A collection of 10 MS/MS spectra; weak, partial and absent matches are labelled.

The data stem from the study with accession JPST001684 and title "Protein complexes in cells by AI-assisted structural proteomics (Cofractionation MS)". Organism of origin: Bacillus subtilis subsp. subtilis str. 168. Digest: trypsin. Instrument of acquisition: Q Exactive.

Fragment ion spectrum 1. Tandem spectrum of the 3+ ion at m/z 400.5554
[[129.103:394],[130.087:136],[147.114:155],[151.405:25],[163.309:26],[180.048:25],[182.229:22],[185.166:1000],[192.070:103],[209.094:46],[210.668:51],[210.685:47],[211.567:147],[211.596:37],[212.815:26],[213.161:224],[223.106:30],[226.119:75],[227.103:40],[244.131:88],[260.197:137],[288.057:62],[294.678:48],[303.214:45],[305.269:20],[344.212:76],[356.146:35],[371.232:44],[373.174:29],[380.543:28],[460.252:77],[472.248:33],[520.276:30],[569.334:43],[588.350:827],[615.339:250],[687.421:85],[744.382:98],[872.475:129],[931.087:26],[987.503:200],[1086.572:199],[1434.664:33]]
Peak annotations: 147.11 y1 | 260.20 y2 | 615.34 y5 | 744.38 y6 | 872.48 y7 | 987.50 y8 | 1086.57 y9 | 213.16 b2 | 129.10 y1-H2O | 130.09 y1-NH3 | 371.23 y3-H2O | 185.17 a2 | 209.09 int EP-H2O | 227.10 int EP | 244.13 int DK | 356.15 int EPE | 373.17 int DKE
Possible peptides:
1) IVDKEPEEIK	secure, 99%

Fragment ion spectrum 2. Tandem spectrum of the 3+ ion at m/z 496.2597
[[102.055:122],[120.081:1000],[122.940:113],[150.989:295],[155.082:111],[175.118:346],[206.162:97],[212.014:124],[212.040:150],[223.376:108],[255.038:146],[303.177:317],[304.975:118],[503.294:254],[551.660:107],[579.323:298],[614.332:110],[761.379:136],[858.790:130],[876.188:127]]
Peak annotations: 175.12 y1 | 303.18 y2 | 503.29 y4 | 761.38 y6 | 579.32 b5 | 102.06 immonium E | 120.08 immonium F
Possible peptides:
1) TVHQLFEETVQR	probable, 90%

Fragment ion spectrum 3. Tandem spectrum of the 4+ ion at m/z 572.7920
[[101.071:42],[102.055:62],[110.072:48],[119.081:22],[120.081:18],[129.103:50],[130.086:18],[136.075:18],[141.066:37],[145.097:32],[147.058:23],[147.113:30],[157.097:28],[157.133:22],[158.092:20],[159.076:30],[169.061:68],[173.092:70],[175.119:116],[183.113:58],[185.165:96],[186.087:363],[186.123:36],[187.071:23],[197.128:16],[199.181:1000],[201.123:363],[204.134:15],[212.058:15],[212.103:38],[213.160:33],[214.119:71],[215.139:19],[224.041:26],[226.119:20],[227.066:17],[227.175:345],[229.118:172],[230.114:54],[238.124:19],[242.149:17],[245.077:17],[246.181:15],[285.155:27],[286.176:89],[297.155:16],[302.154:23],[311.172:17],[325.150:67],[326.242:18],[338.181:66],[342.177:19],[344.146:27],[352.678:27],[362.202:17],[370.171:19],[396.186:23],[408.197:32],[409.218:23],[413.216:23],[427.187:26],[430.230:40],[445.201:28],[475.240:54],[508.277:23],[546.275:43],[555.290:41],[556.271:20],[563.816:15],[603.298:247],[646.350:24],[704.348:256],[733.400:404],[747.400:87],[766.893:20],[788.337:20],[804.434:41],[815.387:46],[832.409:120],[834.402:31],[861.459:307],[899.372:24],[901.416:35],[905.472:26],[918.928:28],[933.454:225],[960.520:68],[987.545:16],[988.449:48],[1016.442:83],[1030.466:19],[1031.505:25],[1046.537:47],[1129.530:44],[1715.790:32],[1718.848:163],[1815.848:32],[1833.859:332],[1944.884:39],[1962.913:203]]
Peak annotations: 175.12 y1 | 338.18 y2 | 475.24 y3 | 238.12 y3^2 | 546.28 y4 | 603.30 y5 | 302.15 y5^2 | 704.35 y6 | 352.68 y6^2 | 832.41 y7 | 933.45 y8 | 1046.54 y9 | 766.89 y13^2 | 1718.85 y15 | 1833.86 y16 | 1962.91 y17 | 1031.51 y18^2 | 227.18 b2 | 326.24 b3 | 158.09 y1-NH3 | 815.39 y7-NH3 | 408.20 y7-NH3^2 | 1815.85 y16-H2O | 1944.88 y17-H2O | 199.18 a2 | 129.10 int GV-CO | 141.07 int TG-H2O | 157.10 int GV | 159.08 int TG | 169.06 int GE-H2O | 185.17 int IV-CO | 187.07 int GE | 197.13 int IT-H2O | 201.12 int VE-CO | 212.10 int TQ-H2O | 213.16 int IV | 215.14 int IT | 227.07 int ED-H2O | 229.12 int VE | 230.11 int TQ | 245.08 int ED | 344.15 int VED | 101.07 immonium Q | 102.06 immonium E | 110.07 immonium H | 136.08 immonium Y
Possible peptides:
1) LIVEDGEC[+71.0371]RGVITQTGAHYR	probable, 90%

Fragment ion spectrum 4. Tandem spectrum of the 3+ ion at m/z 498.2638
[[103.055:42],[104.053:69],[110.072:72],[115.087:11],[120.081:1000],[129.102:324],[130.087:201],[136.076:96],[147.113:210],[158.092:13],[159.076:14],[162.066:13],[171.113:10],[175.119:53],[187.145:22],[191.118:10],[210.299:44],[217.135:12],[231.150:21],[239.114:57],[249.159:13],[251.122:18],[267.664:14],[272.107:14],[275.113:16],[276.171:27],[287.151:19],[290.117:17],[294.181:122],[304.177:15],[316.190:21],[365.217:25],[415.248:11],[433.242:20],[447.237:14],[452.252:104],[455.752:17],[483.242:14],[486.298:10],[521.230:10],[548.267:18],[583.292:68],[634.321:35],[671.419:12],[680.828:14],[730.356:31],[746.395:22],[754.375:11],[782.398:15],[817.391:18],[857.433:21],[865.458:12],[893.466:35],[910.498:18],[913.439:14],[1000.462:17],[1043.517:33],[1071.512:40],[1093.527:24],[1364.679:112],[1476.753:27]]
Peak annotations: 147.11 y1 | 294.18 y2 | 365.22 y3 | 452.25 y4 | 583.29 y5 | 730.36 y6 | 817.39 y7 | 1364.68 y11 | 276.17 b2 | 910.50 b7 | 455.75 b7^2 | 129.10 y1-H2O | 130.09 y1-NH3 | 1043.52 y9-H2O | 415.25 b3-NH3 | 746.40 b6-NH3 | 893.47 b7-NH3 | 447.24 b7-NH3^2 | 159.08 int SA | 272.11 int MSA-H2O | 290.12 int MSA | 304.18 int FR | 104.05 immonium M | 120.08 immonium F
Possible peptides:
1) KFRFPSFMSAFK	secure, 99%

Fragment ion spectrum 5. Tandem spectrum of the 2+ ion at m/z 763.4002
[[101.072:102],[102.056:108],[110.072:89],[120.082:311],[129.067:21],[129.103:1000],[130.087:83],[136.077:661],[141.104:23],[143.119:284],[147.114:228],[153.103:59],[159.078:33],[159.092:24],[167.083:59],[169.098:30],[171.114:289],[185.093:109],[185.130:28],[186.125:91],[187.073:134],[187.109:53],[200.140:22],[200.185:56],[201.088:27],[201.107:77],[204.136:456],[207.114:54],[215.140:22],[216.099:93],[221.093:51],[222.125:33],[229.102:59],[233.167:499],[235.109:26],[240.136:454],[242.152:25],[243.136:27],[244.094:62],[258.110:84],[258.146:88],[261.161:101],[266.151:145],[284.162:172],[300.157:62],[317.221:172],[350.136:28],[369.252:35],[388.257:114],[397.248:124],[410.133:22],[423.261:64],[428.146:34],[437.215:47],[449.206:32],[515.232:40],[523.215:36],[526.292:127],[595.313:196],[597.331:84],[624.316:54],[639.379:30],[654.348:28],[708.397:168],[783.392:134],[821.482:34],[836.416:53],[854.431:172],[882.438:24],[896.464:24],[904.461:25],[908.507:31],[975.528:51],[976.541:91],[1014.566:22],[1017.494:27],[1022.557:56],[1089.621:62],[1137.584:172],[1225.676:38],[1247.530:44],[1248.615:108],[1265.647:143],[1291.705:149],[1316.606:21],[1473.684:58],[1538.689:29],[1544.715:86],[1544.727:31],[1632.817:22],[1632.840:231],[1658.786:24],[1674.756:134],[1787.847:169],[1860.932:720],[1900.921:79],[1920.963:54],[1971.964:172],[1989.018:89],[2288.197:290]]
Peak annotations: 147.11 y1 | 423.26 y3 | 595.31 y5 | 708.40 y6 | 821.48 y7 | 908.51 y8 | 1022.56 y9 | 1137.58 y10 | 1265.65 y11 | 261.16 b2 | 129.10 y1-H2O | 130.09 y1-NH3 | 1248.62 y11-NH3 | 624.32 y11-H2O^2 | 233.17 a2 | 449.21 int IGDY | 101.07 immonium Q | 120.08 immonium F | 136.08 immonium Y
Possible peptides:
1) FIQDNSIIGDYIK	secure, 99%

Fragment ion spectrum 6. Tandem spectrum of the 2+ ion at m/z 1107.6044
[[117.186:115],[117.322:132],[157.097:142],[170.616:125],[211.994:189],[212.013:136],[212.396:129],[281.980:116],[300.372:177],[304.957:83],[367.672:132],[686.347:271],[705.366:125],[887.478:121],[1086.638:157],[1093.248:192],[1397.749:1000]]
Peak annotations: 887.48 y8 | 1397.75 y13 | 157.10 b2 | 686.35 b7-H2O
Possible peptides:
1) GVEFLTGLPVTNVEGNVIDLK	uncertain, 60%
2) something else	uncertain, 40%

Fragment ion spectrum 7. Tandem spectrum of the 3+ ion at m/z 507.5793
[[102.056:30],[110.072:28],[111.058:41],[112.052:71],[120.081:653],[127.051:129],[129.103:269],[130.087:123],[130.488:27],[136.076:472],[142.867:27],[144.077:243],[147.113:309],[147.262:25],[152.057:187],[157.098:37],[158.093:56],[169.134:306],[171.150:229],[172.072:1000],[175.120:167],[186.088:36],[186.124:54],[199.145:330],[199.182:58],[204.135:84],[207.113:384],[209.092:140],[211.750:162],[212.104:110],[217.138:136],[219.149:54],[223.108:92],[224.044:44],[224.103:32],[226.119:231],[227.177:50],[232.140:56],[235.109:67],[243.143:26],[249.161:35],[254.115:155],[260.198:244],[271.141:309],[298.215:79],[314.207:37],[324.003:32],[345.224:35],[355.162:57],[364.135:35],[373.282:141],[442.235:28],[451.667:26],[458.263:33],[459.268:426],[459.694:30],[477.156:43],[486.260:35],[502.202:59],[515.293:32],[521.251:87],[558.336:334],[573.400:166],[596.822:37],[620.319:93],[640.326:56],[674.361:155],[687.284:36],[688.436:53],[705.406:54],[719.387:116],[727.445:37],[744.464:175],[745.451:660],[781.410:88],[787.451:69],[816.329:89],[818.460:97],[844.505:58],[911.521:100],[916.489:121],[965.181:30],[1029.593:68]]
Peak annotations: 175.12 y1 | 345.22 y3 | 459.27 y4 | 558.34 y5 | 705.41 y6 | 502.20 b5 | 687.28 b7 | 816.33 b8 | 158.09 y1-NH3 | 127.05 b2-H2O | 102.06 immonium E | 110.07 immonium H | 120.08 immonium F | 136.08 immonium Y
Possible peptides:
1) GSHGYGQEFVNAVR	secure, 99%

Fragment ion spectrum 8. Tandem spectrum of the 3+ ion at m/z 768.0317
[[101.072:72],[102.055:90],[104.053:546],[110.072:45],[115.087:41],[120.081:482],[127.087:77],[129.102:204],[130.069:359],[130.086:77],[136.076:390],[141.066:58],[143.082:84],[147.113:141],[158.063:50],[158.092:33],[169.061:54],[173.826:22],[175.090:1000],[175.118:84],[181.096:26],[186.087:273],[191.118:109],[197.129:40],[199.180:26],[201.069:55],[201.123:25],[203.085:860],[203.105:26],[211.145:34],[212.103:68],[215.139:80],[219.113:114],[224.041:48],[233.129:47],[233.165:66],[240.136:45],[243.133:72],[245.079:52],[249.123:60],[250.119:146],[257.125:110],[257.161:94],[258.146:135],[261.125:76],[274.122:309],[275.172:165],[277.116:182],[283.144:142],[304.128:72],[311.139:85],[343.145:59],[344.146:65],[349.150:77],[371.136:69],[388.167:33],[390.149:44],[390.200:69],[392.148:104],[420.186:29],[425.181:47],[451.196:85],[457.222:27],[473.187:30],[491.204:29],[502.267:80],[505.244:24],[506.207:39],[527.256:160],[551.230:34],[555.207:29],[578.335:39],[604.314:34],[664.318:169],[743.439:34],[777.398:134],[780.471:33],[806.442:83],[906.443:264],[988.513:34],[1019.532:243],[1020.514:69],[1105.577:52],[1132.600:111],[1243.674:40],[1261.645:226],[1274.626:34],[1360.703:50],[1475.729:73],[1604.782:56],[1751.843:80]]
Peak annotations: 147.11 y1 | 275.17 y2 | 390.20 y3 | 527.26 y4 | 664.32 y5 | 777.40 y6 | 906.44 y7 | 1019.53 y8 | 1132.60 y9 | 1261.65 y10 | 1360.70 y11 | 1475.73 y12 | 1604.78 y13 | 1751.84 y14 | 203.09 b2 | 274.12 b3 | 388.17 b4 | 551.23 b5 | 129.10 y1-H2O | 130.09 y1-NH3 | 257.16 y2-H2O | 258.15 y2-NH3 | 371.14 b4-NH3 | 175.09 a2 | 115.09 int AA-CO | 143.08 int AA | 158.09 int AN-CO | 186.09 int AN | 215.14 int EI-CO | 243.13 int EI | 245.08 int ED | 249.12 int FE-CO | 257.13 int AAN | 277.12 int FE | 283.14 int YF-CO | 311.14 int YF | 344.15 int EDV | 349.15 int ANY | 390.15 int HHD | 392.15 int FED | 420.19 int AANY | 425.18 int NYF | 473.19 int EDVE | 555.21 int YFED | 101.07 immonium Q | 102.06 immonium E | 104.05 immonium M | 110.07 immonium H | 120.08 immonium F | 136.08 immonium Y
Possible peptides:
1) MAANYFEDVEIIELHHDQK	secure, 99%

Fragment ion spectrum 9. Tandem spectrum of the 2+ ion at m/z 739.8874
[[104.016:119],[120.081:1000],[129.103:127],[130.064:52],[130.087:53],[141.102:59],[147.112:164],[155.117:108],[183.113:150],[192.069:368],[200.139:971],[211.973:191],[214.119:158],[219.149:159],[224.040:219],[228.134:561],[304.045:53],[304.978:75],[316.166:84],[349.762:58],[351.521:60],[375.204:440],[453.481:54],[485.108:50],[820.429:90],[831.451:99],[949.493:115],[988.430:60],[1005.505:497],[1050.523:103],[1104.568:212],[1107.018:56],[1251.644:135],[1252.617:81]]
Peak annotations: 147.11 y1 | 831.45 y7 | 1005.51 y8 | 1104.57 y9 | 1251.64 y10 | 228.13 b2 | 375.20 b3 | 129.10 y1-H2O | 130.09 y1-NH3 | 200.14 a2 | 120.08 immonium F
Possible peptides:
1) NLFVC[+71.0371]NSQEILK	probable, 90%

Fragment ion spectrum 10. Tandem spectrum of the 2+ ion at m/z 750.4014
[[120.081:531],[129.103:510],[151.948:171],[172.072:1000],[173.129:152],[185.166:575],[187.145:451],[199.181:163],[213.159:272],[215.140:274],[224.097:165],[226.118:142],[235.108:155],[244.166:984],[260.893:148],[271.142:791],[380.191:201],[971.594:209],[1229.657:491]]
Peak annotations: 244.17 y2 | 971.59 y9 | 1229.66 y11 | 172.07 b2 | 271.14 b3 | 129.10 y1-H2O | 185.17 int LV-CO | 187.15 int TL-CO | 213.16 int LV | 215.14 int TL
Possible peptides:
1) NGVEETLVVDLSPK	probable, 90%